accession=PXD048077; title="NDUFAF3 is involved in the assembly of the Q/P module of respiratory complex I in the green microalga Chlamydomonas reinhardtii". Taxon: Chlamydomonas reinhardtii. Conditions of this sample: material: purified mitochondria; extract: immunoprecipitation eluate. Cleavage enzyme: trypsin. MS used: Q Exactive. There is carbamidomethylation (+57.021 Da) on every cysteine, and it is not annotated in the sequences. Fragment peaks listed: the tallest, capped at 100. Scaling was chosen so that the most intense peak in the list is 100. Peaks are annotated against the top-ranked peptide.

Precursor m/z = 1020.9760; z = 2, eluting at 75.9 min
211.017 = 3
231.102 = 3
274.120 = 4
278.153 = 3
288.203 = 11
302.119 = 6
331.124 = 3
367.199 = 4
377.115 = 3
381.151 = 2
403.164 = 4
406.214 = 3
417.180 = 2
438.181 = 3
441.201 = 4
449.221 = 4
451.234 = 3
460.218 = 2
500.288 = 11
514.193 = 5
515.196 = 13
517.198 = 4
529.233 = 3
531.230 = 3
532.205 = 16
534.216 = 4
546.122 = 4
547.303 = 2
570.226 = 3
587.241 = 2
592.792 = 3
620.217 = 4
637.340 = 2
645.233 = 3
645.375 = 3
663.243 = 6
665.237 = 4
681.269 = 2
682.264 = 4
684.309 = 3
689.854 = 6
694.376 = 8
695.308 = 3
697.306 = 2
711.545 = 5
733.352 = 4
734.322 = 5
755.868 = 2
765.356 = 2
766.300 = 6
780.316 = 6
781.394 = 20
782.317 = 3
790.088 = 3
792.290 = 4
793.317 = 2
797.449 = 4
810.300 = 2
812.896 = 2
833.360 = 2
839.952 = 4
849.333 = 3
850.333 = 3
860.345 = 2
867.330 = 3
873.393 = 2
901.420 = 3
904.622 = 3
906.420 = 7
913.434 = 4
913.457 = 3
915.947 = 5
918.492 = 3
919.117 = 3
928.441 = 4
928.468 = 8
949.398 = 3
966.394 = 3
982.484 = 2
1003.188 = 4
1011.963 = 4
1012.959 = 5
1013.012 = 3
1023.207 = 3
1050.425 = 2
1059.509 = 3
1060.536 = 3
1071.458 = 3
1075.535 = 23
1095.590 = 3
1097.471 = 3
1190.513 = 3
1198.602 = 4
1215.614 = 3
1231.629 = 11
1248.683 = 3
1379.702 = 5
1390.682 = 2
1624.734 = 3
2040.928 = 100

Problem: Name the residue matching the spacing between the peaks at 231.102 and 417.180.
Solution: The gap amounts to 186.078; the matching residue is tryptophan (W) at residue mass 186.079.

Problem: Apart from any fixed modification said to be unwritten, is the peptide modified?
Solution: Nope.

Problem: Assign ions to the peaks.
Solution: 288.203 y2 +LR, 500.288 y4 +PD, 637.340 y5 +H, 694.376 y6 +G, 781.394 y7 +S, 928.468 y8 +F, 1075.535 y9 +F, 1231.629 y11 +GV, 689.854 y12++ +F, 1624.734 y14 +DM, 812.896 y14++, 231.102 b2 +ET, 417.180 b3 +W, 532.205 b4 +D, 663.243 b5 +M, 810.300 b6 +F, 867.330 b7 +G, 966.394 b8 +V, 514.193 b4-H2O, 645.233 b5-H2O, 792.290 b6-H2O, 849.333 b7-H2O, 782.317 a6, 1011.963 p-H2O++, 2040.928 p, 403.164 int. TWD, 451.234 int. FGVF

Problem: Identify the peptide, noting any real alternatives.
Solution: ETWDMFGVFFSGHPDLR
Confidence in the match: high
Runners-up: -

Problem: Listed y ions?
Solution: y2, y4, y5, y6, y7, y8, y9, y11, y12 and y14.

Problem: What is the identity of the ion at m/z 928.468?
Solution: m/z 928.468 = y8; the last 8 residues (FSGHPDLR), charge 1+.

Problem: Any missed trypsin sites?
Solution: There are none.